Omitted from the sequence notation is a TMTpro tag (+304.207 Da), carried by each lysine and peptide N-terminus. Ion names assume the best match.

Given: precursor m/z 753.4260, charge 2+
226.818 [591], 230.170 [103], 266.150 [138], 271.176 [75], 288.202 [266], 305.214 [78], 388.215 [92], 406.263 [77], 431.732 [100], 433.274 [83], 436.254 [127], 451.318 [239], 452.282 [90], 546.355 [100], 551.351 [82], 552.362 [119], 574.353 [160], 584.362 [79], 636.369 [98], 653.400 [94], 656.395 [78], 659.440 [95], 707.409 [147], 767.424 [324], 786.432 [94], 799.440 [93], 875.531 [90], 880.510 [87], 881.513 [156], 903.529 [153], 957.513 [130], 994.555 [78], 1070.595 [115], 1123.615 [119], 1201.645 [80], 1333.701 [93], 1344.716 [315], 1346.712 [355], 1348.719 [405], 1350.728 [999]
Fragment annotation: 288.20 y(2), 799.44 y(6), 957.51 y(8), 1070.60 y(9), 436.25 b(1), 636.37 b(3), 707.41 b(4), 903.53 b(6), 271.18 y(2)-NH3, 875.53 a(6), 305.21 cleaved tag
Rank 1: MLSAPVWEIR [confident]
Error: -1.5 ppm
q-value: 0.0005
Precursor neutral mass: 1504.837 Da

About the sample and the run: Proteolytic enzyme: trypsin. The measurements were made on Orbitrap Fusion Lumos.